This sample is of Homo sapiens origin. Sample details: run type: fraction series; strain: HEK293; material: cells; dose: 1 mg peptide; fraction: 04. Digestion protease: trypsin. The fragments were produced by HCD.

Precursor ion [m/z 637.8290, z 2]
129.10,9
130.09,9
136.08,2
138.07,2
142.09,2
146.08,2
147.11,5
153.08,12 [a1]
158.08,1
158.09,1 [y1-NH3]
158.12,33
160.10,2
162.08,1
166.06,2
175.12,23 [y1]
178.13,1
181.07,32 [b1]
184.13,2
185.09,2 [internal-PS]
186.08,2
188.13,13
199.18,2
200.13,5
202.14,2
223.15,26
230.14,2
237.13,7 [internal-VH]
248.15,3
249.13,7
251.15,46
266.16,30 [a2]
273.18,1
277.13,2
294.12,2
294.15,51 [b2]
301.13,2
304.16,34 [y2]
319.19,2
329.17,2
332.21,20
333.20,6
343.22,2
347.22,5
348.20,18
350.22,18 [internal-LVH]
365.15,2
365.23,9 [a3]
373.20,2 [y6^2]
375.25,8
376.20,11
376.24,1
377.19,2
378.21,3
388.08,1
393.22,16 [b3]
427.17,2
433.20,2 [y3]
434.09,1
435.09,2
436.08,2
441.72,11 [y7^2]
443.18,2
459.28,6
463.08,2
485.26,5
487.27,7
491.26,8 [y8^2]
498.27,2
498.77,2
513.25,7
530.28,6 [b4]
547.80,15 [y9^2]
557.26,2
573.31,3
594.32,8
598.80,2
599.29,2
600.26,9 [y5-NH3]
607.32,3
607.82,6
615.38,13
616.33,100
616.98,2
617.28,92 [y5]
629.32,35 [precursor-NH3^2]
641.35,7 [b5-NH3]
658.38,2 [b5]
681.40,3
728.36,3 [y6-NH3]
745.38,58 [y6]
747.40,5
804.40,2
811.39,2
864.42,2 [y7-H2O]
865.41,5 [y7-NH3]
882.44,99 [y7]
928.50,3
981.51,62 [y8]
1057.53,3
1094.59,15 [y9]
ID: (+43.01)-HLVHKPSEER, probability 0.99
Mods: carbamylation on the N-terminus; Elemental formula: C54H87N19O17; Monoisotopic mass: 1273.6527 Da; Error: -7.3 ppm; Matched intensity: 59%; Backbone bonds with an ion: 8 of 9; Taxon: Homo sapiens; Stretches of unproven order: P6-S7